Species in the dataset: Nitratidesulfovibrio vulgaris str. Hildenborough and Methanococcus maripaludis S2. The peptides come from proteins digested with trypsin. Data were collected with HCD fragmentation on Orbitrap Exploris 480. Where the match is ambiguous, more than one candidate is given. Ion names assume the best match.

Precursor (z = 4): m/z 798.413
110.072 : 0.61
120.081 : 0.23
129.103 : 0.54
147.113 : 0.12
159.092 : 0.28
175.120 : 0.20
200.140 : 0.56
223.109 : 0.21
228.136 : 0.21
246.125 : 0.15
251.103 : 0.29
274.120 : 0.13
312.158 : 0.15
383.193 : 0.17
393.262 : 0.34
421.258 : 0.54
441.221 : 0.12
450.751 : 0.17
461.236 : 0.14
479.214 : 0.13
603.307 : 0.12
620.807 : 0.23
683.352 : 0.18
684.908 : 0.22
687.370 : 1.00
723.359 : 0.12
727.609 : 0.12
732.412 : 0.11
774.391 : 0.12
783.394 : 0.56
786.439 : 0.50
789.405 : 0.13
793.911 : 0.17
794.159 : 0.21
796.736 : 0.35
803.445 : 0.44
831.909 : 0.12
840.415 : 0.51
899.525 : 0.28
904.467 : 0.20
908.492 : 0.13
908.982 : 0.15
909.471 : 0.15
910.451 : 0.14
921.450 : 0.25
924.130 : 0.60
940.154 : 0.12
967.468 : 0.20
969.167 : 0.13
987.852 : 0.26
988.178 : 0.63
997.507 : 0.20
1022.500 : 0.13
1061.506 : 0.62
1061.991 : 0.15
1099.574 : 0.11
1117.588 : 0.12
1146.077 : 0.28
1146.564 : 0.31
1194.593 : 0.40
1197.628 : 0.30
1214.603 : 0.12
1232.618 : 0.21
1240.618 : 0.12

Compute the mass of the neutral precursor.
Neutral mass: 3189.623 Da; formula: (m/z − 1.00728) × 4.

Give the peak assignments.
110.072 H immonium | 120.081 F immonium | 159.092 W immonium | 175.120 y1 | 312.158 int PVD | 383.193 int PVDA | 393.262 a4 | 421.258 b4 | 441.221 y3 | 450.751 b9++ | 461.236 y7++ | 603.307 y15+++ | 620.807 y10++ | 683.352 y5 | 727.609 y25++++ | 732.412 b7 | 774.391 y13-H2O++ | 783.394 y13++ | 793.911 parent-H2O++++ | 794.159 parent-NH3++++ | 796.736 y20+++ | 803.445 b8 | 831.909 y14-NH3++ | 840.415 y14++ | 904.467 y15++ | 921.450 y7 | 924.130 y24+++ | 997.507 y16++ | 1022.500 y8 | 1146.077 y19++ | 1194.593 y20++ | 1197.628 b12 | 1240.618 y10

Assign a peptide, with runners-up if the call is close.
{"AVLHPVDAPPAEWKNPLDAFTHTLEHER": "almost certain"}